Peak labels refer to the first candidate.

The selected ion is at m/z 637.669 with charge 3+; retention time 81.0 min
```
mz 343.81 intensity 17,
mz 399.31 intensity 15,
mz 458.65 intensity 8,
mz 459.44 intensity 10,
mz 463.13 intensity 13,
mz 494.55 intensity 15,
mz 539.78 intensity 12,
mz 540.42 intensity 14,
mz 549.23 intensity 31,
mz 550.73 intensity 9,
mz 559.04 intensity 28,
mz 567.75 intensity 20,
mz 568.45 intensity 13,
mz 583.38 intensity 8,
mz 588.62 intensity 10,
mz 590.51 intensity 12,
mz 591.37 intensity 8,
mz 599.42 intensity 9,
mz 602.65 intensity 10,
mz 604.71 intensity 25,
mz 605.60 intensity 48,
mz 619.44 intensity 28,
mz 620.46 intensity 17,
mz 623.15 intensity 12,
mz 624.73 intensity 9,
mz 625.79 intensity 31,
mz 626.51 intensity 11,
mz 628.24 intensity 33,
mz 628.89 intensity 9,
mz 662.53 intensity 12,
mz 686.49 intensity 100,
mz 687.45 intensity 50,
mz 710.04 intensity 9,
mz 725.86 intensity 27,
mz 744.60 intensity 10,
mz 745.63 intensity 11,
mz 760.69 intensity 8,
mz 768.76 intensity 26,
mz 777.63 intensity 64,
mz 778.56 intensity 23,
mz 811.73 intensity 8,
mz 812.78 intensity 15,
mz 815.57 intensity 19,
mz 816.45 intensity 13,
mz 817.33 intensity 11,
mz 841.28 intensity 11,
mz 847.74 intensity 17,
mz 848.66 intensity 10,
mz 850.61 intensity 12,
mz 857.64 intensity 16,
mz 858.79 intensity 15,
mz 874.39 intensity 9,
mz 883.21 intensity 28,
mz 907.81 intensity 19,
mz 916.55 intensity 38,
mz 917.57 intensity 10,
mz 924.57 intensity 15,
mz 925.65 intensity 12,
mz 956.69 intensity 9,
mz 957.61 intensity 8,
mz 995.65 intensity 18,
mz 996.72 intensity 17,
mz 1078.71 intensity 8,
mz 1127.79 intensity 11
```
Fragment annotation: y6 (686.49), b8 (777.63), y6 13C (687.45), y17+++ (605.60), y8 (916.55), b11++ (549.23), y11++ (625.79), b17++ (883.21), b8 13C (778.56), y7 (815.57), y17++ (907.81), b10 (995.65), b16++ (847.74), y6++ (343.81), y9++ (494.55), b9 (924.57), b9++ (463.13), b7 (662.53), y8 13C (917.57), b11-H2O (1078.71), b15++ (811.73)
Peptide candidates:
1) PPAVALLDFATEPYHAAK	high
Mods: none; Molecular formula: C90H135N21O25; Bond coverage: 10 of 17; From protein: Chondroitin sulfate proteoglycan 4 (Cspg4, Q8VHY0); Protein positions: 2157-2174; Taxon: Mus musculus; Peptide ends: one end was not made by the enzyme

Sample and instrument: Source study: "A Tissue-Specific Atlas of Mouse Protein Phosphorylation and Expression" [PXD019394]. The origin of the sample is Mus musculus. Part of a tissue atlas of mouse protein expression and phosphorylation across nine tissues. These runs hold brain protein expression profiled by GeLC-MS, with 12 gel slices, and testis phosphoproteome profiled by SCX fractionation and IMAC enrichment, with 12 fractions each injected twice. Conditions of this sample: run type: fraction series; material: brain; extract: whole proteome, in-gel tryptic digest; fraction: 2. The digesting enzyme was trypsin. Setup: LTQ Orbitrap, CID. Fragment masses are of low resolution, good to about 0.5 m/z.